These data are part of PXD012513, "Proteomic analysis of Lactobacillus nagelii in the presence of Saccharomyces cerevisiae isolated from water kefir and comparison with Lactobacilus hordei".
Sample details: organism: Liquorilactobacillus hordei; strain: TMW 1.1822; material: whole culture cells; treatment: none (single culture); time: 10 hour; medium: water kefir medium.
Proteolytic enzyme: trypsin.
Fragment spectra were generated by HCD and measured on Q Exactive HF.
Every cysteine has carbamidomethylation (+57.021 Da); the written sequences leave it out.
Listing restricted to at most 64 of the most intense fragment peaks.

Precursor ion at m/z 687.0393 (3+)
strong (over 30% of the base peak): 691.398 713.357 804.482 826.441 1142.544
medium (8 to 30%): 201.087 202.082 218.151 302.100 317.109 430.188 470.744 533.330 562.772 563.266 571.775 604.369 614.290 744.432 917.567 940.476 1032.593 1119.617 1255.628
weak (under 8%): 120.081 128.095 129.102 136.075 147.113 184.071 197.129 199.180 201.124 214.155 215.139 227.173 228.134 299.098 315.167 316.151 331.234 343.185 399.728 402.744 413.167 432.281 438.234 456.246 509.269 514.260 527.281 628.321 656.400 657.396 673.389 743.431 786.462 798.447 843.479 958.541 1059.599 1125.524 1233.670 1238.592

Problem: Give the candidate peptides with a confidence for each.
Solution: AGVRDDVLNSDLISATTLAK, probability 99%

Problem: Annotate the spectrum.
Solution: 129.102 -> y1-H2O; 147.113 -> y1; 184.071 -> internal-NS-H2O; 197.129 -> internal-TL-H2O; 201.124 -> y2-NH3; 202.082 -> internal-NS; 215.139 -> internal-TL; 218.151 -> y2; 228.134 -> b3; 299.098 -> internal-NSD-H2O; 315.167 -> internal-LNS; 316.151 -> internal-SDL; 317.109 -> internal-NSD; 331.234 -> y3; 402.744 -> y8++; 432.281 -> y4; 470.744 -> b9++; 514.260 -> b10++; 533.330 -> y5; 562.772 -> b11-H2O++; 563.266 -> b11-NH3++; 571.775 -> b11++; 604.369 -> y6; 614.290 -> b6; 628.321 -> b12++; 673.389 -> y7-H2O; 691.398 -> y7; 713.357 -> b7; 798.447 -> a8; 804.482 -> y8; 826.441 -> b8; 917.567 -> y9; 940.476 -> b9; 1032.593 -> y10; 1119.617 -> y11; 1125.524 -> b11-NH3; 1142.544 -> b11; 1233.670 -> y12; 1238.592 -> b12-NH3; 1255.628 -> b12

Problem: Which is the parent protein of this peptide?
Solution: Hydrolase (BSQ49_03100, A0A3Q8C908, Liquorilactobacillus hordei), residues 11 to 30.